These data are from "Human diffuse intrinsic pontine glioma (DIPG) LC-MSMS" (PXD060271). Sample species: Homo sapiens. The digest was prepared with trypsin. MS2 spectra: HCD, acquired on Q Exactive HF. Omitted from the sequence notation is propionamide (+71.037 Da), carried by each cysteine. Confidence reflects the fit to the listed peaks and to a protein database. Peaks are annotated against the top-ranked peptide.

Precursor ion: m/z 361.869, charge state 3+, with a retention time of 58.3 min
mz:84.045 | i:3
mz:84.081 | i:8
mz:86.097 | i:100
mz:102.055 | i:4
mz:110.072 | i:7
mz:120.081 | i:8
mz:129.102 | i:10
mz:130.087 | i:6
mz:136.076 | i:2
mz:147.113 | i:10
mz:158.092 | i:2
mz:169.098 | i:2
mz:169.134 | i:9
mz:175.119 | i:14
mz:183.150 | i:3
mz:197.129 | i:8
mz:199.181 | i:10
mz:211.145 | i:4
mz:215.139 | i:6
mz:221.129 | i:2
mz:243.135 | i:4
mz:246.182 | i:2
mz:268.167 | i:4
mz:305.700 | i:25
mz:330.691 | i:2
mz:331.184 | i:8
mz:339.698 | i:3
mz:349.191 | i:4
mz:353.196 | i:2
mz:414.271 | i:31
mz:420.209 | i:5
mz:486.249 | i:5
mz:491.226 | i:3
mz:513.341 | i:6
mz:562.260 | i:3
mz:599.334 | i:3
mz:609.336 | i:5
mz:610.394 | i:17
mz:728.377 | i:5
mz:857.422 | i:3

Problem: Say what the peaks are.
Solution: 147.113 = y1 +K | 349.191 = y3 +AM | 486.249 = y4 +H | 599.334 = y5 +I | 728.377 = y6 +E | 857.422 = y7 +E | 129.102 = y1-H2O | 130.087 = y1-NH3 | 420.209 = y7-H2O++ | 199.181 = a2 | 215.139 = int LE-CO | 243.135 = int LE | 84.045 = Imm-E-H2O | 84.081 = Imm-K-NH3 | 86.097 = Imm-L/I | 102.055 = Imm-E | 110.072 = Imm-H

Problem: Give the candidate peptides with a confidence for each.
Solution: LLEEIHAMK, probability 99%

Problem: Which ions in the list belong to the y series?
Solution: y1, y3, y4, y5, y6 and y7.

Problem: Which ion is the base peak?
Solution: m/z 86.097 is assigned as Imm-L/I, that is, the immonium ion of leucine or isoleucine.